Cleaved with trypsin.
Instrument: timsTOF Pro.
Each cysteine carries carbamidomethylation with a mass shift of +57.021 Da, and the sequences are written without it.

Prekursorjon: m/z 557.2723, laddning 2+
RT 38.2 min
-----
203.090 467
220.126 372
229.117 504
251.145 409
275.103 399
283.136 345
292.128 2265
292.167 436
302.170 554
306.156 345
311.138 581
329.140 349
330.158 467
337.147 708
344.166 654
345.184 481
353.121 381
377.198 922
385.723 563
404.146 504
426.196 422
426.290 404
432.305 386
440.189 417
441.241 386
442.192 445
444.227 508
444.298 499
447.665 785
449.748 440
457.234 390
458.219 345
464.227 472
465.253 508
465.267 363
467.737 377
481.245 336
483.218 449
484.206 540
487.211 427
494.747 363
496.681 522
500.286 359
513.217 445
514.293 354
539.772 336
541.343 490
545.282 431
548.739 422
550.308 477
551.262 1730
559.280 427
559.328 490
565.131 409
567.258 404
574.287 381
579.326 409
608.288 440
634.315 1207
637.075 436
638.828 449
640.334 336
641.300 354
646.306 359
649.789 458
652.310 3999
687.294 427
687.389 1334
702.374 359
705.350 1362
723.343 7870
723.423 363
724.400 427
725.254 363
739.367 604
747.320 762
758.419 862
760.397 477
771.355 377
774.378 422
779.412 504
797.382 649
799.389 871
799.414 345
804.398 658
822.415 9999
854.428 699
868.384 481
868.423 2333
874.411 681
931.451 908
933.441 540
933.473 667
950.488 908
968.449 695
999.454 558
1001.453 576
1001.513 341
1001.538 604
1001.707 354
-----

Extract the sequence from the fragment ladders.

Neutral mass 1112.530 Da (precursor m/z 557.2723, 2+).

y-ion series, C-terminus onward, starting at 19.018 (water plus a proton):
y2 306.156: +287.138 = a gap that fits M + R, or T + W (order open)
y3 377.198: +71.042 = A
y4 464.227: +87.029 = S
y5 551.262: +87.035 = S
y6 652.310: +101.048 = T
y7 723.343: +71.033 = A
y8 822.415: +99.072 = V
y9 950.488: +128.073 = Q
From the final y ion to the whole peptide (MH+): 163.05 = Y

These singly charged ions give only part of the sequence: YQVATSSA<287.138>.

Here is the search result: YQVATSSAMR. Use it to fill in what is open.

MR weighs 287.142, for the gap of 287.138.
The whole peptide comes to 1112.528 Da, against 1112.530 measured.

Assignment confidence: 99%
Assigned peaks: 822.415 (y8), 723.343 (y7), 652.310 (y6), 292.128 (b2), 551.262 (y5), 377.198 (y3), 950.488 (y9), 804.398 (y8-H2O), 933.441 (y9-NH3), 444.227 (b4-H2O), 464.227 (y4), 545.282 (b5-H2O), 275.103 (b2-NH3), 306.156 (y2)